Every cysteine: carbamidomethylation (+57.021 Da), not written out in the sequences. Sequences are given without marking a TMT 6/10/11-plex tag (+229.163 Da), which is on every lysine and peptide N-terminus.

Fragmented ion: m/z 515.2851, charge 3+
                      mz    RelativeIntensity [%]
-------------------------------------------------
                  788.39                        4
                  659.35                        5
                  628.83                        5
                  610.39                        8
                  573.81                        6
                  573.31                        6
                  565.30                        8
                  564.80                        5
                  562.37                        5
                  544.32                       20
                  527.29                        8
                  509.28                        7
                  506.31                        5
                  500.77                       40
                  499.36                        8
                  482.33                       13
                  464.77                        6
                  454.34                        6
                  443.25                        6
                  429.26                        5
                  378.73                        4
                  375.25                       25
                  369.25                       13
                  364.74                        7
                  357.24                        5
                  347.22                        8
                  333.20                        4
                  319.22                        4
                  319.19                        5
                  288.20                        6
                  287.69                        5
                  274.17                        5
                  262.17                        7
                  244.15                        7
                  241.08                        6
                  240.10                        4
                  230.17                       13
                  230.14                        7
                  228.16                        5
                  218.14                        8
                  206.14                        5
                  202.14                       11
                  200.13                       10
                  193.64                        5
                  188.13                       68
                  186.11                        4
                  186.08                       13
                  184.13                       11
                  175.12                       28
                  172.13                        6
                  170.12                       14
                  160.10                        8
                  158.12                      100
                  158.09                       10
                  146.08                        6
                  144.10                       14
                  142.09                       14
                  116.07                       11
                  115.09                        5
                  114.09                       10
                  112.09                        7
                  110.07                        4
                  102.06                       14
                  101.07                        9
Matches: {"RLQEEDQQLR": "99%"}
Modified residues: only the fixed ones; Intensity explained: 32%; Cleavages seen: 8 of 9; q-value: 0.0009
Labelled peaks:
* 175.12 = y1 +R
* 288.20 = y2 +L
* 544.32 = y4 +QQ
* 659.35 = y5 +D
* 788.39 = y6 +E
* 193.64 = b1++ +R
* 499.36 = b2 +L
* 378.73 = b4++ +QE
* 443.25 = b5++ +E
* 500.77 = b6++ +D
* 564.80 = b7++ +Q
* 628.83 = b8++ +Q
* 158.09 = y1-NH3
* 527.29 = y4-NH3
* 482.33 = b2-NH3
* 610.39 = b3-NH3
* 509.28 = p-H2O+++
* 101.07 = Imm-Q
* 102.06 = Imm-E
* 112.09 = Imm-R-NH3
* 230.17 = cleaved tag

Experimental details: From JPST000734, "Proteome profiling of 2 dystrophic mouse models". The sample originates from Mus musculus. Experimental condition: strain: C57BL/6 background; material: tibialis anterior muscle; health: mixed: healthy and Duchenne muscular dystrophy models; time: 80 weeks of age; multiplexed genotypes: wild type, mdx, mdx52 (3 mice each); fraction: IEF fraction 62. The proteins had been digested by trypsin. MS/MS on Q Exactive, fragmentation by HCD.